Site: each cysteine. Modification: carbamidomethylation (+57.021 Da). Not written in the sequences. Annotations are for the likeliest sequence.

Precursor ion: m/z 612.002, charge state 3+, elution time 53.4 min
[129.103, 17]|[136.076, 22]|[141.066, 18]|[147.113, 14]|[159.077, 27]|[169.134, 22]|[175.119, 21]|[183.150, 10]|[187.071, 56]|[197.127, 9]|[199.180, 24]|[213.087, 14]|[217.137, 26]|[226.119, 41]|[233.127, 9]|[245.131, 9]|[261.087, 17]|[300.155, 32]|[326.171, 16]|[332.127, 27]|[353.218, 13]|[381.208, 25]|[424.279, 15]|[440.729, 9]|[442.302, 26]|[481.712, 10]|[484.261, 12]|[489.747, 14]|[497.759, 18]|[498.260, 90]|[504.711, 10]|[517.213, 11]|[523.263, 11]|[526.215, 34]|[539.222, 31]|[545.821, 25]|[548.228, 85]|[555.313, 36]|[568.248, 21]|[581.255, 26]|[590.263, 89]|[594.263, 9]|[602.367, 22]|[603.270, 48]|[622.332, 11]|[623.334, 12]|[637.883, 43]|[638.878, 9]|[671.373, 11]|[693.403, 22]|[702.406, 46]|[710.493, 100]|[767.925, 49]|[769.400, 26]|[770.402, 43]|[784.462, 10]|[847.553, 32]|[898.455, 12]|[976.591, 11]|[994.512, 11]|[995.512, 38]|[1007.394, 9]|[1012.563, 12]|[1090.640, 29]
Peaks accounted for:
y1+ +R	175.119
y6+	710.493
y7+ +H	847.553
y7++	424.279
y8+ +E	976.591
y9+ +N	1090.640
y9++	545.821
y10++ +I	602.367
y11++ +A	637.883
y12++ +E	702.406
y13++ +M	767.925
b2+ +GE	187.071
b3+ +I	300.155
y12-H2O++	693.403
a2+	159.077
internal MEA	332.127
Candidates, best first:
* GEIMEAINEHPVIIIR (confidence 0.99)
Modified residues: none
Calculated mass: 1832.9819 Da
Matched intensity: 34%
Protein match: RNA helicase (PSYICH_LOCUS7741, A0A9P0CNC9)
Residues whose order the peaks leave open: G1-E2, P11-I15

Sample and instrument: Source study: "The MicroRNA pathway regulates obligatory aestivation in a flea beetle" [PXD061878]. Taxon: Psylliodes chrysocephalus. Recorded for this sample: material: whole body, adult females (pool of 4). The proteins were cleaved with trypsin. Run on Q Exactive, fragmented with HCD.